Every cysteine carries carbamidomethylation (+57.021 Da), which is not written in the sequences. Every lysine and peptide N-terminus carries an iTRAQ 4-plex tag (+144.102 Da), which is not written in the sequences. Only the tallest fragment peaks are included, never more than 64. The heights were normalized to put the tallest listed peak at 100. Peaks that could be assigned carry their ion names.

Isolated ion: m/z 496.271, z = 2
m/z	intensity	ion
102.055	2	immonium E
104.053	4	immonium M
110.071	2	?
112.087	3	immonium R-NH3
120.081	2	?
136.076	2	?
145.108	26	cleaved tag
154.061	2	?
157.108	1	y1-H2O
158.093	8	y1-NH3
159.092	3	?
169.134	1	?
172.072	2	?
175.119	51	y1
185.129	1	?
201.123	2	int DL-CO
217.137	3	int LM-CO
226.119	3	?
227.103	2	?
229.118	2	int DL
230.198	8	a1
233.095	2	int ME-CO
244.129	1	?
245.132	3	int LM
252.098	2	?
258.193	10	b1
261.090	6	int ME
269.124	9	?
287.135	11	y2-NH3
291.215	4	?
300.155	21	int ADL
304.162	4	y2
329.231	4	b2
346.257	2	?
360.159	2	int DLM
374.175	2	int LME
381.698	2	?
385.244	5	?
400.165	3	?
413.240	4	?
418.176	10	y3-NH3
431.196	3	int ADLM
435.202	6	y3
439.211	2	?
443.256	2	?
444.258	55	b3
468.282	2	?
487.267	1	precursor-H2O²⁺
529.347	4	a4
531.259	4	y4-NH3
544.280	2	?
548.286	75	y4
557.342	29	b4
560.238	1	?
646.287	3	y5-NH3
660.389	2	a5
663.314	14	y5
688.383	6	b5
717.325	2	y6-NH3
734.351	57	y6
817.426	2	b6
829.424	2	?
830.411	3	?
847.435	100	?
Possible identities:
* LADLMER (0.99)
PTMs: only the fixed ones
Monoisotopic mass: 990.5290 Da
Bond coverage: 6 of 6
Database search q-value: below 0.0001
Residues whose order the peaks leave open: none

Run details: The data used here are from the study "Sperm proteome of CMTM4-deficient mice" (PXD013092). Species sampled: Mus musculus. Proteolysis was carried out with trypsin. The data come from Q Exactive.